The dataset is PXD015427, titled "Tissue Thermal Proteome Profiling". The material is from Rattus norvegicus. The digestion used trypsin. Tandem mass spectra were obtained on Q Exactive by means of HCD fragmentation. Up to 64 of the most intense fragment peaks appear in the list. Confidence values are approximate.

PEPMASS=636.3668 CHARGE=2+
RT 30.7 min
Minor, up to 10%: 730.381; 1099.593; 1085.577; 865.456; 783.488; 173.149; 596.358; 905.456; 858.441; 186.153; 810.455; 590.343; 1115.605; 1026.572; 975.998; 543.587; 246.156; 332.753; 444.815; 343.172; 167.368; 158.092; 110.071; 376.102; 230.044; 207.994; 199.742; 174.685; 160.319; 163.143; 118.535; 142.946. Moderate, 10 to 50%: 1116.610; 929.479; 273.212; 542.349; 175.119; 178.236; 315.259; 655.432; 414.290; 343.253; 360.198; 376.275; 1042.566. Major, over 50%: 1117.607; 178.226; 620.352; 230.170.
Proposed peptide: [+229.1629]-IAQLQENAR (very high)
Modified residues: a TMT 6/10/11-plex tag on the N-terminus
Precursor mass error: -0.5 ppm
Share of listed intensity explained: 34%
Bonds covered: 8 of 8
Species: Rattus norvegicus
Observed mass: 1270.719 Da
Residues whose order the peaks leave open: none
Labelled peaks:
mz,ion
230.170,intact tag
929.479,y8
542.349,b3
175.119,y1
315.259,a1
655.432,b4
414.290,b2
343.253,b1
360.198,y3
730.381,y6
783.488,b5
858.441,y7
1026.572,b7
246.156,y2
343.172,y3-NH3
158.092,y1-NH3